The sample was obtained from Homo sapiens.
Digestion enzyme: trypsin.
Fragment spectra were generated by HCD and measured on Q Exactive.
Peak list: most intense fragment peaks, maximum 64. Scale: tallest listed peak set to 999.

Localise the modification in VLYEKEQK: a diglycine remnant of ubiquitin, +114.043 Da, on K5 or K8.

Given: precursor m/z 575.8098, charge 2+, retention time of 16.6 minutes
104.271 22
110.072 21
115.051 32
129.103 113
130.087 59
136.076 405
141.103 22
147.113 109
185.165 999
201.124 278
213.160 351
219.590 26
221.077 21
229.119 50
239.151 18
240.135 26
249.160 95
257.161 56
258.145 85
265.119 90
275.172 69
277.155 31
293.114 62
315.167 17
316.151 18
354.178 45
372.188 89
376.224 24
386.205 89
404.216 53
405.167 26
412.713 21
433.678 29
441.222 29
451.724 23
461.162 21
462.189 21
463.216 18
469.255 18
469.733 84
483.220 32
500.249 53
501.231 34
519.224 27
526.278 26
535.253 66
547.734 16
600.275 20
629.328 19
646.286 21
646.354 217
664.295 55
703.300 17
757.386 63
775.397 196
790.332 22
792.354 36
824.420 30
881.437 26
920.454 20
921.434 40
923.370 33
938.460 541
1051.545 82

With the modification on K5 there is a fit to y1 at 147.113, y2 at 275.172 and y3 at 404.216; with it on K8 there is not. site: K5 | peptide: VLYEK[GG]EQK.

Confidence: 0.99
Labelled peaks:
mz,ion
129.103,y1-H2O
130.087,y1-NH3
136.076,imm(Y)
147.113,y1
185.165,a2
213.160,b2
249.160,int. LY-CO
257.161,y2-H2O
258.145,y2-NH3
265.119,int. YE-CO
275.172,y2
277.155,int. LY
293.114,int. YE
315.167,y4-NH3++
354.178,int. EK[GG]-H2O
372.188,int. EK[GG]
376.224,b3
386.205,y3-H2O
404.216,y3
469.733,y6++
483.220,int. EK[GG]E-H2O
500.249,int. K[GG]EQ
501.231,int. EK[GG]E
526.278,y7++
535.253,int. YEK[GG]
629.328,y4-NH3
646.354,y4
664.295,int. YEK[GG]E
757.386,y5-H2O
775.397,y5
920.454,y6-H2O
921.434,y6-NH3
938.460,y6
1051.545,y7